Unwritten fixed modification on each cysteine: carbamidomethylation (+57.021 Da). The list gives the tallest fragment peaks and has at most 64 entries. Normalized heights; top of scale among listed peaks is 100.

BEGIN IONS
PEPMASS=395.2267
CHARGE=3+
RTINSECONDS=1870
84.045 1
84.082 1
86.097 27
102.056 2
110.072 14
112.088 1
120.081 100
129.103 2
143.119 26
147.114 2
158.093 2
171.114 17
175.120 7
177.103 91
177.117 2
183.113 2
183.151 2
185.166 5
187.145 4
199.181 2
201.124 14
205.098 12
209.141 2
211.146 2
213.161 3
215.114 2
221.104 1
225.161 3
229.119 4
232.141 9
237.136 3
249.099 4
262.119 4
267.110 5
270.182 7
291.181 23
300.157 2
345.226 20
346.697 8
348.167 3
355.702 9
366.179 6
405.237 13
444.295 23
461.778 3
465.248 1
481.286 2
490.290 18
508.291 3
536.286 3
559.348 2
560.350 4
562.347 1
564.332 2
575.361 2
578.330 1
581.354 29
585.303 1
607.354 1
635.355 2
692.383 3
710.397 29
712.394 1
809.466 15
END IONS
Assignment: GFGLVEHVLGR
Confidence: confident
Alternative assignments: none
Molecular formula: C54H86N16O14
Theoretical neutral mass: 1182.6509 Da
Mass error: +6.2 ppm
Explained intensity: 92%
Backbone bonds with an ion: 9 of 10
Order not shown by the fragments: G1-F2
Fragment annotation:
y1: 175.120
y2: 232.141
y3: 345.226
y4: 444.295
y5: 581.354
y5^2: 291.181
y6: 710.397
y6^2: 355.702
y7: 809.466
y7^2: 405.237
y8^2: 461.778
y9^2: 490.290
b2: 205.098
b3: 262.119
y1-NH3: 158.093
y2-NH3: 215.114
y5-NH3: 564.332
y6-H2O: 692.383
y6-H2O^2: 346.697
y9-H2O^2: 481.286
b6-H2O: 585.303
a2: 177.103
internal-GL-CO: 143.119
internal-GL: 171.114
internal-LV-CO: 185.166
internal-VE-CO: 201.124
internal-HV-CO: 209.141
internal-LV: 213.161
internal-VE: 229.119
internal-HV: 237.136
internal-EH-H2O: 249.099
internal-EH: 267.110
internal-GLV: 270.182
internal-VEH-H2O: 348.167
internal-VEH: 366.179
internal-VEHV: 465.248
immonium E-H2O: 84.045
immonium L/I: 86.097
immonium E: 102.056
immonium H: 110.072
immonium R-NH3: 112.088
immonium F: 120.081

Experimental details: The sample was prepared from Equus caballus. The sample: material: airway mucus from bronchoalveolar lavage fluid; extract: Alcian Blue precipitated mucus pellet, FASP tryptic digest. Enzyme used for proteolysis: trypsin. Instrument used: Q Exactive HF. Fragmentation used: HCD.